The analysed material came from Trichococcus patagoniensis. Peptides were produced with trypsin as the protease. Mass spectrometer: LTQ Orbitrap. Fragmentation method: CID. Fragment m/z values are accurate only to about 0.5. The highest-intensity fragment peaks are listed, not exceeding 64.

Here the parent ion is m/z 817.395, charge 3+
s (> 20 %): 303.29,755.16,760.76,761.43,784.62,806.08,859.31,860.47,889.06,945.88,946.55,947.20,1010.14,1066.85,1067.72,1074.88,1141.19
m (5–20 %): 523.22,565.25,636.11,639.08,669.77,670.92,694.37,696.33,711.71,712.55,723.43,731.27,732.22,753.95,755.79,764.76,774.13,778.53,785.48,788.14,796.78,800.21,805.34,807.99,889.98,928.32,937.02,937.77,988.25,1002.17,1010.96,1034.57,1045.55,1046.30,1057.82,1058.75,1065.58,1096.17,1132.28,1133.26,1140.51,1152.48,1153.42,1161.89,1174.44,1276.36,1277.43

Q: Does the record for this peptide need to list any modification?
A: No, there is none to report.

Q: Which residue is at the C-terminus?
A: K = lysine.

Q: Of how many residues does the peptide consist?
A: It has 23 residues.

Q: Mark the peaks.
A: [(945.88, "y18 2+"), (760.76, "y21 3+"), (889.06, "y17 2+"), (1074.88, "b21 2+"), (784.62, "y22 3+"), (860.47, "y16 2+"), (859.31, "y6"), (1010.14, "y19 2+"), (303.29, "y2"), (1066.85, "y20 2+"), (639.08, "y11 2+"), (732.22, "y13 2+"), (565.25, "y4"), (696.33, "y5"), (1045.55, "b11 or y8"), (694.37, "b15-H2O 2+ or y12-H2O 2+"), (1174.44, "b12"), (731.27, "b7"), (1140.51, "y21 2+"), (1152.48, "b22 2+"), (796.78, "b17 2+"), (523.22, "b11 2+ or y8 2+"), (1276.36, "y11"), (928.32, "y7-H2O"), (1277.43, "y11 13C"), (1065.58, "b21-H2O 2+")]

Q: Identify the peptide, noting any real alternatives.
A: VAFNKNGGSLGESGSVSYMFDRK (99%)